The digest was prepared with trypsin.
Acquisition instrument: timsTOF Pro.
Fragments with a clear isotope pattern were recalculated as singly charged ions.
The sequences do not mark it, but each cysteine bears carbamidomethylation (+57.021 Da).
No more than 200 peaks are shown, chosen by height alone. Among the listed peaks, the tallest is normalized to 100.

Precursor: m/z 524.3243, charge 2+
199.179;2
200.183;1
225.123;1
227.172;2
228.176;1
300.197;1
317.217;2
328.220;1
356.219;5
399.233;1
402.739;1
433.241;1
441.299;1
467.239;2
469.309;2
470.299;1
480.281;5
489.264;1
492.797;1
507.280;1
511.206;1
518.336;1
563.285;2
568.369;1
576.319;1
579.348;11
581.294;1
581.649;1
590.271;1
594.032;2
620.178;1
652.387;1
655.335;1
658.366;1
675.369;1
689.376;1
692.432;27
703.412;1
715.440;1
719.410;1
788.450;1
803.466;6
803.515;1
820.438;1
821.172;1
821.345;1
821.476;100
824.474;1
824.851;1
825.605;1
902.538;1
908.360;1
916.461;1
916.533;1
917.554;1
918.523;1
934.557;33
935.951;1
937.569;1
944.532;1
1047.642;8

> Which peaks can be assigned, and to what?
317.22: y3 +GIK
480.28: y4 +Y
579.35: y5 +V
692.43: y6 +L
821.48: y7 +E
934.56: y8 +L
227.17: b2 +LL
356.22: b3 +E
568.37: b5 +LV
788.45: b7 +YG
803.47: y7-H2O
199.18: a2
328.22: a3
1047.64: prec
433.24: int LVYG

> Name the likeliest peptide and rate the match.
1) LLELVYGIK [0.99]

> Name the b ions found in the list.
b2, b3, b5 and b7.